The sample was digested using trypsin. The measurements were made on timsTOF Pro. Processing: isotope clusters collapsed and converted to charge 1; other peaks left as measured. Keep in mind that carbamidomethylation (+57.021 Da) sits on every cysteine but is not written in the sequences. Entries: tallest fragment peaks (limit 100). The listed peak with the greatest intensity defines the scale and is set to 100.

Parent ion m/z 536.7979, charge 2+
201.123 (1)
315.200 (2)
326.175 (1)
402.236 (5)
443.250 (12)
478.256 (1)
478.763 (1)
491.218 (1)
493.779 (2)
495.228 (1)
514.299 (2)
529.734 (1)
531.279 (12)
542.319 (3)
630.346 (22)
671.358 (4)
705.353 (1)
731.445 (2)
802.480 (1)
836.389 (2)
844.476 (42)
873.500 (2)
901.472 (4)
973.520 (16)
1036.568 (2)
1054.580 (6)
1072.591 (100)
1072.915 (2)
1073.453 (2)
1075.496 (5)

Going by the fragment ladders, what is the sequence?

For precursor m/z 536.7979 and charge 2+: neutral mass 1071.581 Da.

The y-ion series, read from the C-terminus, with a start of 19.018 (water plus a proton):
y? 315.200: +296.182 = residues not identified by this step
y? 402.236: +87.036 = S
y? 531.279: +129.043 = E
y? 630.346: +99.067 = V
y? 844.476: +214.130 = a mass that would fit L/I + T
y? 973.520: +129.044 = E
Whole peptide (MH+) minus the last y ion: 99.07 = V

We read the b series from the N-terminus, starting from a proton (1.007):
b? 443.250: +442.243 = residues not identified by this step
b? 542.319: +99.069 = V
b? 671.358: +129.039 = E

From these steps alone: VE[214.130 Da]VES[296.182 Da].

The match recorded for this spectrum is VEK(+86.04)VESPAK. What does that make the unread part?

214.130 Da is K(+86.04), whose residues add up to 214.132.
296.182 Da is PAK, whose residues add up to 296.185.
Its calculated mass is 1071.581 Da, and the precursor gives 1071.581.

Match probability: 90%
Fragment matches: y3 (315.20), y4 (402.24), y5 (531.28), y6 (630.35), y7 (844.48), y8 (973.52), b3 (443.25), b4 (542.32), b5 (671.36), y8-18^2 (478.26), a2 (201.12), precursor (1072.59), y8-18^2+i (478.76)